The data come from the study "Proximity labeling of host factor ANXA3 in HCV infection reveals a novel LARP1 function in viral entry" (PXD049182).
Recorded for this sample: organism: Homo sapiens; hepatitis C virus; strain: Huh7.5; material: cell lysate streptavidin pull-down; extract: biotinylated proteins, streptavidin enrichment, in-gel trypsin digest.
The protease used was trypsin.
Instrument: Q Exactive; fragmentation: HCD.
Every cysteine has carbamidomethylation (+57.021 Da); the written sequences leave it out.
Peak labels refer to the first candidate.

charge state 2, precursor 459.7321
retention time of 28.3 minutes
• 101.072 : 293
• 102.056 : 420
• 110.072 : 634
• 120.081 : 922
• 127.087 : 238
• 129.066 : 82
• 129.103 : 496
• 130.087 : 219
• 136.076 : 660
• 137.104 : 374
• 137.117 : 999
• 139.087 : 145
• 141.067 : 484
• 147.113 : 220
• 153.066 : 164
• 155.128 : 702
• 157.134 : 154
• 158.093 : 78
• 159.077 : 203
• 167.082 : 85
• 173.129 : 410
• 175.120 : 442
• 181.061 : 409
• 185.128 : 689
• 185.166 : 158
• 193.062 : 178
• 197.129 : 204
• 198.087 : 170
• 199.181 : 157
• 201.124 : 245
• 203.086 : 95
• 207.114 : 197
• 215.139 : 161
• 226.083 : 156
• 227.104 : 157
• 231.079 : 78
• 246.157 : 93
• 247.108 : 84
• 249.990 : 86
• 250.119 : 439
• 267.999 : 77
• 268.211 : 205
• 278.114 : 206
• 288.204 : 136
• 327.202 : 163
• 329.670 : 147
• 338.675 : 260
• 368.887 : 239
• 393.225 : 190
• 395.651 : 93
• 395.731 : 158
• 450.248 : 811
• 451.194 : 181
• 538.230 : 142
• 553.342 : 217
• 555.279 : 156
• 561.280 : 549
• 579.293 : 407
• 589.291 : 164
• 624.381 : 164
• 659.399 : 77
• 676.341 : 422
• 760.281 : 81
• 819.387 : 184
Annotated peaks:
mz,ion
185.128,y1 +R[Label:13C(6)15N(4)]
327.202,y3 +AA
589.291,y5 +FD
819.387,y7 +TE
201.124,b2 +VT
173.129,a2
102.056,imm. E
120.081,imm. F
Top hit: VTEFDAAR[Label:13C(6)15N(4)] - leaning, 65%; or another sequence or form - doubtful, 35%